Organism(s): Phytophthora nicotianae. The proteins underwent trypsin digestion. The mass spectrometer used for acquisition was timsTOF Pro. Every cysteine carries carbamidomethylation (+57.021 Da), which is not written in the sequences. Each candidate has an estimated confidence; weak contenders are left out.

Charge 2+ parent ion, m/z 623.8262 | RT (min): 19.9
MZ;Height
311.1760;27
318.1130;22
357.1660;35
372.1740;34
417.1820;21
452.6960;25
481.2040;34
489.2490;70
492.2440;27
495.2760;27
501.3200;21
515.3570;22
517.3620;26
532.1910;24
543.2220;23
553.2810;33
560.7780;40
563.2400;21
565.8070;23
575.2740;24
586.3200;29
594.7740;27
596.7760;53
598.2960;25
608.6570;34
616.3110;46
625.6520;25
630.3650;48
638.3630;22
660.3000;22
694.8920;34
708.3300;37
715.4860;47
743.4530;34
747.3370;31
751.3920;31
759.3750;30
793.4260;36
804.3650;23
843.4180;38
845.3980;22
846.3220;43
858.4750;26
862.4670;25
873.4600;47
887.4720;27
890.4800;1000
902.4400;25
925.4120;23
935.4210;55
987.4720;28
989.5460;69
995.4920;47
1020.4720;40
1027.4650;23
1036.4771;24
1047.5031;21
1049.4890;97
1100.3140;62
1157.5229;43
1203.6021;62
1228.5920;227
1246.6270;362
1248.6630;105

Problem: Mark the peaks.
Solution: 501.3200 is y(5), 630.3650 is y(6) +E, 793.4260 is y(7) +Y, 890.4800 is y(8) +P, 989.5460 is y(9) +V, 495.2760 is y(9)(2+), 845.3980 is b(7), 902.4400 is b(8) +G, 873.4600 is y(8)-NH3

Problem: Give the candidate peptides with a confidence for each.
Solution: EQVPYEVGVAR
Estimated probability: 0.99
Could also be: n/a

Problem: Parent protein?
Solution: NAD(P)(+) transhydrogenase (Si-specific) (L915_01044, W2JUM5), residues 452 to 462; the same sequence is also encoded elsewhere (other genes: 2).

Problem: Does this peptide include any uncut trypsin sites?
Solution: The peptide contains none.